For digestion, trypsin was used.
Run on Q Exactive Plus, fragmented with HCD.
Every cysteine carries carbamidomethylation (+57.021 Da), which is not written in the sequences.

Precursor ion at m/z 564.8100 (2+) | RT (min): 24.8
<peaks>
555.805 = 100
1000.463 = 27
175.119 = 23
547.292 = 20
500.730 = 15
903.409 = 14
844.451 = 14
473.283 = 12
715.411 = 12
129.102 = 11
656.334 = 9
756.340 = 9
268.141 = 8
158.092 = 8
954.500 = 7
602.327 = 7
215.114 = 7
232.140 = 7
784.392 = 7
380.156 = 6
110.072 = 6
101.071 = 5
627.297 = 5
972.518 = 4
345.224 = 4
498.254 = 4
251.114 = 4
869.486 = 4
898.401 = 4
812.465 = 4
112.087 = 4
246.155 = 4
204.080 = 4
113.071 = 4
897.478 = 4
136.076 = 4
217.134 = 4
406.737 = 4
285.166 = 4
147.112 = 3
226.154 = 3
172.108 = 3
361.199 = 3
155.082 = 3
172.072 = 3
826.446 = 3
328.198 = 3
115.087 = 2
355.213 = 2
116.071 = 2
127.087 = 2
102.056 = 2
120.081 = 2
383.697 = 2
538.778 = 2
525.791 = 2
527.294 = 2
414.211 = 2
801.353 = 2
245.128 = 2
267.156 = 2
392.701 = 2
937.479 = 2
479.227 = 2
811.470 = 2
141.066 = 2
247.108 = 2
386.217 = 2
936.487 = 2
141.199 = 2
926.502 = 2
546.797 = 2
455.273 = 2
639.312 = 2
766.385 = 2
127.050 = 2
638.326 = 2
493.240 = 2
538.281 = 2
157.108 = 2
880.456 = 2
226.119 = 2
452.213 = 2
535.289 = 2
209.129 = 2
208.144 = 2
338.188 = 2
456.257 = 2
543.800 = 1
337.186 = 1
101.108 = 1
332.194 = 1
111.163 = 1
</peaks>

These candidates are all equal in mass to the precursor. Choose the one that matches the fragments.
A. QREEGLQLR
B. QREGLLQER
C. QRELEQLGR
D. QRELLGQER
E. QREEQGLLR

The answer is C, QRELEQLGR. Count of matched b and y ions: 6 for A, 6 for B, 15 for C, 9 for D and 6 for E.

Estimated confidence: very strong
Explained peaks: 175.12 y1; 232.14 y2; 345.22 y3; 473.28 y4; 602.33 y5; 715.41 y6; 844.45 y7; 285.17 b2; 414.21 b3; 527.29 b4; 656.33 b5; 784.39 b6; 392.70 b6++; 897.48 b7; 954.50 b8; 157.11 y1-H2O; 158.09 y1-NH3; 215.11 y2-NH3; 328.20 y3-NH3; 455.27 y4-H2O; 456.26 y4-NH3; 826.45 y7-H2O; 267.16 b2-H2O; 268.14 b2-NH3; 638.33 b5-H2O; 639.31 b5-NH3; 766.39 b6-H2O; 383.70 b6-H2O++; 880.46 b7-NH3; 936.49 b8-H2O; 937.48 b8-NH3; 101.07 a1; 386.22 a3; 869.49 a7; 926.50 a8; 555.81 p-H2O++; 102.06 imm(E); 112.09 imm(R-NH3)